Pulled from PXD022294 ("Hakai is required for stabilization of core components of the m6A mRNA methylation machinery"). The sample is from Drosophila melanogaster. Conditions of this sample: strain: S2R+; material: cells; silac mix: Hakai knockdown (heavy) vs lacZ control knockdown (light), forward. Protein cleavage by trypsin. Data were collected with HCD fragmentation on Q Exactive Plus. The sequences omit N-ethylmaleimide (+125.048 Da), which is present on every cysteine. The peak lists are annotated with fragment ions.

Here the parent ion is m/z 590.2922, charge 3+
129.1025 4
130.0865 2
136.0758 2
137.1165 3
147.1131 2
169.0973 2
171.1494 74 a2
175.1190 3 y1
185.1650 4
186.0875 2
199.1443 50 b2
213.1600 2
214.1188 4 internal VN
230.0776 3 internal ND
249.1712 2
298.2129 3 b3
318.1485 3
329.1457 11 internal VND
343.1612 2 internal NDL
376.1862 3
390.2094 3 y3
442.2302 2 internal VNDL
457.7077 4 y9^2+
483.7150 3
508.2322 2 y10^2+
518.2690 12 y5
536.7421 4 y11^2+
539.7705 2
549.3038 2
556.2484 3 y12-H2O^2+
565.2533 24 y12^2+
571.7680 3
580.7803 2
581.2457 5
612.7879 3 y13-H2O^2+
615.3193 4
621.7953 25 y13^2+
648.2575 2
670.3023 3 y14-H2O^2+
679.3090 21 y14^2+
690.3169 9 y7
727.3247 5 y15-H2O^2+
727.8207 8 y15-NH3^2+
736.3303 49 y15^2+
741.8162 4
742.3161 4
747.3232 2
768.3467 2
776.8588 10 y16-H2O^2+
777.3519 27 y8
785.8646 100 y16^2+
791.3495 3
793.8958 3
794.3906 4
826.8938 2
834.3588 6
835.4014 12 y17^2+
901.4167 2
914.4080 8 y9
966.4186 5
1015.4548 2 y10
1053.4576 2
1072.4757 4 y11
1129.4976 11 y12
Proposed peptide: VVVNDLGGTHSGDGASQR, 99%
Formula: C71H117N25O28 | Theoretical neutral mass: 1767.8500 Da | Matched intensity: 85% | Bond coverage: 14 of 17 | Source protein: Peroxisomal multifunctional enzyme type 2 (Mfe2, Q9VXJ0) | Protein positions: 39-56 | Taxon: Drosophila melanogaster | Measured neutral mass: 1767.855 Da | Residues the ladder does not order: G12-D13, G14-A15, S16-Q17